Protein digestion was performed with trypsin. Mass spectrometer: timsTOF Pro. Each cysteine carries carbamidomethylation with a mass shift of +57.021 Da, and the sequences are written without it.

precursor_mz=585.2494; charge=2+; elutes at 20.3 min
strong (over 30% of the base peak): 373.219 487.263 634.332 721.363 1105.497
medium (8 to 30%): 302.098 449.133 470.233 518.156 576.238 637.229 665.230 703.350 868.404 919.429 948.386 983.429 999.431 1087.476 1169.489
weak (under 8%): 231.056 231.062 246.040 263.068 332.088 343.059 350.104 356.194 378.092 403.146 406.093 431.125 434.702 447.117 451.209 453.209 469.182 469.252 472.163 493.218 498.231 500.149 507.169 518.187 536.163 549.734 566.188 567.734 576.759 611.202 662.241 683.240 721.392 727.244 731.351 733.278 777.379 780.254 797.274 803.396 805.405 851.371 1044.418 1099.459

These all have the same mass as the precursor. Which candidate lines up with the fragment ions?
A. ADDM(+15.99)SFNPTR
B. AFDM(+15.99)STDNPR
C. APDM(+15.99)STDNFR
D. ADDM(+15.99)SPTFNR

A, ADDM(+15.99)SFNPTR. Matched b and y ions: 13 for A, 1 for B, 2 for C and 9 for D.

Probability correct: 99%
Ion assignments:
721.363: y6
373.219: y3
487.263: y4
634.332: y5
302.098: b3
983.429: y8
703.350: y6-18
1169.489: p
919.429: y8-64
868.404: y7
518.156: b5-18
449.133: b4
576.238: p-18^2
665.230: b6-18
470.233: y4-17
797.274: b7
536.163: b5
356.194: y3-17
350.104: DM(+15.99)S internal
263.068: DM(+15.99) internal
780.254: b7-17
434.702: y7^2
332.088: DM(+15.99)S-18 internal
851.371: y7-17
549.734: y9^2
733.278: b7-64
683.240: b6
469.252: y4-18
431.125: b4-18
231.062: DD internal